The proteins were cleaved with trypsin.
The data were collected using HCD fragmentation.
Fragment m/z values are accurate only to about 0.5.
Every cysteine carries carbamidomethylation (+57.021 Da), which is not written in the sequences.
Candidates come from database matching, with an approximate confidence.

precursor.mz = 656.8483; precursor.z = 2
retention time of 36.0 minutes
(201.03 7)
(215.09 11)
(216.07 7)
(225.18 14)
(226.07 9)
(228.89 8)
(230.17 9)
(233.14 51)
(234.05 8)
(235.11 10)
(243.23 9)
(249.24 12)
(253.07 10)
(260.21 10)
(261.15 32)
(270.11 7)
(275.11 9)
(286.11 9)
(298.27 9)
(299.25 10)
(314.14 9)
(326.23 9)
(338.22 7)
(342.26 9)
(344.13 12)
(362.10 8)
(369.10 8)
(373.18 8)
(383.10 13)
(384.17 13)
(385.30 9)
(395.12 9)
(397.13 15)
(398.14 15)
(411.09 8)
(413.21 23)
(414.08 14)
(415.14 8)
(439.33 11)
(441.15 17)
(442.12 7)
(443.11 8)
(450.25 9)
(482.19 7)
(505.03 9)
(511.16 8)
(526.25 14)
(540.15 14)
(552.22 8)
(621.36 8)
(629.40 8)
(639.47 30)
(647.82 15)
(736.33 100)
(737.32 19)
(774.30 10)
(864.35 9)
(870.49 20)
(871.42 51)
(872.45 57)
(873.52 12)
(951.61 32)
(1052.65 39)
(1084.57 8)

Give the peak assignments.
mz,ion
233.14,a2
243.23,b2-H2O
261.15,b2
338.22,y2
439.33,y3
552.22,y4
621.36,y5-H2O
639.47,y5
647.82,p-H2O(2+)
736.33,y6
737.32,y6 13C
951.61,y8
1052.65,y9

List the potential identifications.
LFTSQPSITYR
Confidence: very strong
Other possibilities: none close

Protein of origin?
Uncharacterized HTH-type transcriptional regulator YraN (yraN, O07906), residues 25 to 35.

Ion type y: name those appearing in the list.
y2, y3, y4, y5, y6, y8 and y9.

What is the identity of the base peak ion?
Peak m/z 736.33 -> y6: the last 6 residues (PSITYR), charge 1+.